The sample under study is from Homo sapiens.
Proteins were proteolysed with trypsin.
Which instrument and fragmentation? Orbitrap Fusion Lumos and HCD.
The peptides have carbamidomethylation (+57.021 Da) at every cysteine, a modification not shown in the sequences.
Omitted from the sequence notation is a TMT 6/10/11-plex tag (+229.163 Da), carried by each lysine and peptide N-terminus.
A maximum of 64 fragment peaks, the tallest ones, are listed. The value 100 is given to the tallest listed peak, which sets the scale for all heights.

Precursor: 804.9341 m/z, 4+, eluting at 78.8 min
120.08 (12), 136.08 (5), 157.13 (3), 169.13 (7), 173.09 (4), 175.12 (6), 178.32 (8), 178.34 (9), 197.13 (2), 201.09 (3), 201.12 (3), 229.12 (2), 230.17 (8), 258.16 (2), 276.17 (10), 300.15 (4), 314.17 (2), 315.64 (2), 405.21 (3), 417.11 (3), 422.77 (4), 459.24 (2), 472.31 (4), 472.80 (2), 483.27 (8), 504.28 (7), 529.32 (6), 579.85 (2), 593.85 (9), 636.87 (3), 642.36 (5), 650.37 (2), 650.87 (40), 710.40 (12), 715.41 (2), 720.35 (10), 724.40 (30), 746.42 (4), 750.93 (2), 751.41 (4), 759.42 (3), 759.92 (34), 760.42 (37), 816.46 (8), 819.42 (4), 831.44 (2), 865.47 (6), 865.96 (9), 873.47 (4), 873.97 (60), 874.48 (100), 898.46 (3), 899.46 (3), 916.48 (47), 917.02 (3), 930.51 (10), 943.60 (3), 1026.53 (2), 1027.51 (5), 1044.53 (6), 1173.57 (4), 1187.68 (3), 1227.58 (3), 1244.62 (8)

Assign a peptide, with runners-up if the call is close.
QKEVNENFAIDLIAEQPVSEVETR
Assignment confidence: secure

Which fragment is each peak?
120.08 (Imm-F); 169.13 (int(PV-CO)); 173.09 (int(AE-CO)); 175.12 (y(1)); 197.13 (int(PV)); 201.09 (int(AE)); 201.12 (int(EV-CO)); 229.12 (int(EV)); 230.17 (whole tag); 258.16 (y(2)-H2O); 276.17 (y(2)); 300.15 (int(AID)); 314.17 (int(IAE)); 405.21 (y(3)); 422.77 (b(3)++); 472.31 (b(4)++); 504.28 (y(4)); 529.32 (b(5)++); 593.85 (b(6)++); 642.36 (b(7)-NH3++); 650.87 (b(7)++); 720.35 (y(6)); 724.40 (b(8)++); 751.41 (b(9)-NH3++); 759.92 (b(9)++); 760.42 (b(9)++ iso1); 816.46 (b(10)++); 819.42 (y(7)); 865.47 (b(11)-NH3++); 865.96 (b(11)-NH3++ iso1); 873.97 (b(11)++); 874.48 (b(11)++ iso1); 898.46 (y(8)-H2O); 899.46 (y(8)-NH3); 916.48 (y(8)); 930.51 (b(12)++); 943.60 (b(4)); 1026.53 (y(9)-H2O); 1027.51 (y(9)-NH3); 1044.53 (y(9)); 1173.57 (y(10)); 1227.58 (y(11)-NH3); 1244.62 (y(11))